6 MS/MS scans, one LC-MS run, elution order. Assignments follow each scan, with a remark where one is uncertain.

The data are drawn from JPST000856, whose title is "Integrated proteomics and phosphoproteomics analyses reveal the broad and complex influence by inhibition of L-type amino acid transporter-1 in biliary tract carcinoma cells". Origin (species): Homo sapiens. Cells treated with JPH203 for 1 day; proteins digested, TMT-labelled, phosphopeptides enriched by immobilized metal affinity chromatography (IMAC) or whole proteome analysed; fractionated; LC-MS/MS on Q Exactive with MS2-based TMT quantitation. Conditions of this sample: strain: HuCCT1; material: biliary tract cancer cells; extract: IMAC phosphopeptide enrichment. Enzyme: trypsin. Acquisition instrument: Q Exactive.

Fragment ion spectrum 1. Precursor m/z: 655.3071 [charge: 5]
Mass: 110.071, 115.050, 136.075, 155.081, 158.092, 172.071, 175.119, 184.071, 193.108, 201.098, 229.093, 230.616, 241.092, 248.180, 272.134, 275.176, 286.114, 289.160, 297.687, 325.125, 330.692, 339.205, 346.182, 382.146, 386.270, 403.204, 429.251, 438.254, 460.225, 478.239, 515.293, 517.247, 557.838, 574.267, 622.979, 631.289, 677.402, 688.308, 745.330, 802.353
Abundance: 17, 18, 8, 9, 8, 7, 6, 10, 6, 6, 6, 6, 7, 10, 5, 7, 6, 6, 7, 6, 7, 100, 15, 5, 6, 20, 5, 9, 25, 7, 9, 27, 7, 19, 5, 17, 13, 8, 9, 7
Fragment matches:
- 175.119: y1
- 289.160: y3
- 346.182: y4
- 403.204: y5
- 460.225: y6
- 230.616: y6^2+
- 517.247: y7
- 574.267: y8
- 631.289: y9
- 688.308: y10
- 745.330: y11
- 802.353: y12
- 386.270: b1
- 297.687: b3^2+
- 158.092: y1-17
- 272.134: y3-17
- 677.402: b4-98
- 339.205: b4-98^2+
- 438.254: b6-98^2+
- 478.239: b6-18^2+
- 515.293: b8-98^2+
- 115.050: int(GG)
- 155.081: int(PG)
- 172.071: int(GGG)
- 229.093: int(GGGG)
- 110.071: imm(H)
- 136.075: imm(Y)
Leading candidate: [+229.1629]-RAHT[+79.9663]PTPGIYM[+15.9949]GRPTHSGGGGGGGGGGGGGGGGR
Reliability: 0.85
Mass error: -0.5 ppm

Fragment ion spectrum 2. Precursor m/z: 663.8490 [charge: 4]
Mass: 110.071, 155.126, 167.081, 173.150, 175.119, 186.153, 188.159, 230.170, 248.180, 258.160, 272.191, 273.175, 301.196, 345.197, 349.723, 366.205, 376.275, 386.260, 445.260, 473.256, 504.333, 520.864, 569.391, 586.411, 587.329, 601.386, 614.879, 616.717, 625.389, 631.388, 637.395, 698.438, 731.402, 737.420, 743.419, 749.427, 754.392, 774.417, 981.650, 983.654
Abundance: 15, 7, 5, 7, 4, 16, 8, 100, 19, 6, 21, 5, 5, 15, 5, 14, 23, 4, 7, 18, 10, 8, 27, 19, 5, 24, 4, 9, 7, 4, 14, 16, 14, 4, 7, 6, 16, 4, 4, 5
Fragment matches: nothing assigned
Leading candidate: no reliable match

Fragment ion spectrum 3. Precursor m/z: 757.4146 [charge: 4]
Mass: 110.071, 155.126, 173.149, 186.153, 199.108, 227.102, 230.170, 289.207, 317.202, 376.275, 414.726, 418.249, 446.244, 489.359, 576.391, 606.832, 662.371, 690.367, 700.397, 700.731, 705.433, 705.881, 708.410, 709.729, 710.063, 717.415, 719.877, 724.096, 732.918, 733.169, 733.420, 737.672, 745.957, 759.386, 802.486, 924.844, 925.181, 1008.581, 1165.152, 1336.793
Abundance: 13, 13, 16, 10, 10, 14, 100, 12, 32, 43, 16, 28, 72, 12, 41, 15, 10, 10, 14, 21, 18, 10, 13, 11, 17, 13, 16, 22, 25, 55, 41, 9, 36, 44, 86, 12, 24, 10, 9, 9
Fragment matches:
- 376.275: y1
- 489.359: y2
- 576.391: y3
- 705.433: y4
- 802.486: y5
- 745.957: y9^2+
- 724.096: y15^3+
- 317.202: b1
- 446.244: b2
- 690.367: b4
- 759.386: b5-98
- 606.832: b9-98^2+
- 719.877: b11-98^2+
- 289.207: a1
- 418.249: a2
- 662.371: a4
- 732.918: p-98^4+
- 199.108: int(EP-28)
- 227.102: int(EP)
- 110.071: imm(H)
- 230.170: intact tag
- 733.169: p-98^4+ isotope
- 733.420: p-98^4+ 2nd isotope
Leading candidate: [+229.1629]-SEPFS[+79.9663]PSLRPEPPK[+229.1629]HPESIK[+229.1629]
Reliability: 0.95
Mass error: +1.5 ppm

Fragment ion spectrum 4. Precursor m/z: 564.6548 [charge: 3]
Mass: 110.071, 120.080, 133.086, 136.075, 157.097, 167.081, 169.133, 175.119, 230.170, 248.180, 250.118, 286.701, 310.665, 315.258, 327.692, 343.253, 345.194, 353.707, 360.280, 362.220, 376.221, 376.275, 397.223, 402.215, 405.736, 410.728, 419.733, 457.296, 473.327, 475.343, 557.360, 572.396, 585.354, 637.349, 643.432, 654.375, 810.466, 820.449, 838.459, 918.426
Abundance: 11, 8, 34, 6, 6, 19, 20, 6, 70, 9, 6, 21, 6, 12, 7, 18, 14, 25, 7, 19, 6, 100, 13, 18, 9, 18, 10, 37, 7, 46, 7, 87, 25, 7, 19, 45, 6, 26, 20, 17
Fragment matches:
- 376.275: y1
- 475.343: y2
- 572.396: y3
- 286.701: y3^2+
- 643.432: y4
- 343.253: b1
- 457.296: b2
- 585.354: b3
- 654.375: b4-98
- 838.459: b6-98
- 918.426: b6-18
- 315.258: a1
- 557.360: a3
- 230.170: intact tag
Leading candidate: [+229.1629]-LNQS[+79.9663]PSLAPVK[+229.1629]
Reliability: 0.99
Mass error: +0.1 ppm

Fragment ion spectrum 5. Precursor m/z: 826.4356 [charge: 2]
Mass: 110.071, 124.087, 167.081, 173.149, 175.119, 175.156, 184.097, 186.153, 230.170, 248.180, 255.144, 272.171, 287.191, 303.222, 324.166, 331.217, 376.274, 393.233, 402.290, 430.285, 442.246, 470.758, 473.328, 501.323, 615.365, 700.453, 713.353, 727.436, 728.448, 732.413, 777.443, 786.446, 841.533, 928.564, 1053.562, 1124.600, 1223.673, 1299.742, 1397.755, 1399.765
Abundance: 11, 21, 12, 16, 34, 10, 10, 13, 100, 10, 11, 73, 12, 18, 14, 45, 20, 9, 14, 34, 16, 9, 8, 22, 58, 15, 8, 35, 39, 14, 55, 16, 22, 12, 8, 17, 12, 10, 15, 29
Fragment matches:
- 175.119: y1
- 331.217: y2
- 501.323: y4
- 615.365: y5
- 728.448: y6
- 1124.600: y10-18
- 1053.562: b8-98
- 1223.673: b10-98
- 777.443: p-98^2+
- 230.170: intact tag
Leading candidate: [+229.1629]-LS[+79.9663]VEADINGLRR
Reliability: 0.30

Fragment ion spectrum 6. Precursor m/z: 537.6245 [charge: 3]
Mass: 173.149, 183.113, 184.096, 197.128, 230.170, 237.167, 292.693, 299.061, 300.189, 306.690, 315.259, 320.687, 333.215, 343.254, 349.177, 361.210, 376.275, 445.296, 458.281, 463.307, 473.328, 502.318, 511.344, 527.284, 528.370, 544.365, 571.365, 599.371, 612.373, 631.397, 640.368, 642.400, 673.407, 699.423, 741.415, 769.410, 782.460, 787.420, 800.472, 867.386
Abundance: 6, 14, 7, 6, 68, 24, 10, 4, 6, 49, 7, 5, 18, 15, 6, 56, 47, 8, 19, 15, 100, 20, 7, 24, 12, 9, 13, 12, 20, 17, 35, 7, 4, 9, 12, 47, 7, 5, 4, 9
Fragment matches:
- 376.275: y1
- 473.328: y2
- 237.167: y2^2+
- 544.365: y3
- 631.397: y4
- 361.210: b1
- 867.386: b5
- 527.284: b3-98
- 640.368: b4-98
- 769.410: b5-98
- 333.215: a1
- 230.170: intact tag
Leading candidate: [+229.1629]-MPS[+79.9663]LEISAPK[+229.1629]
Reliability: 0.99
Mass error: -2.5 ppm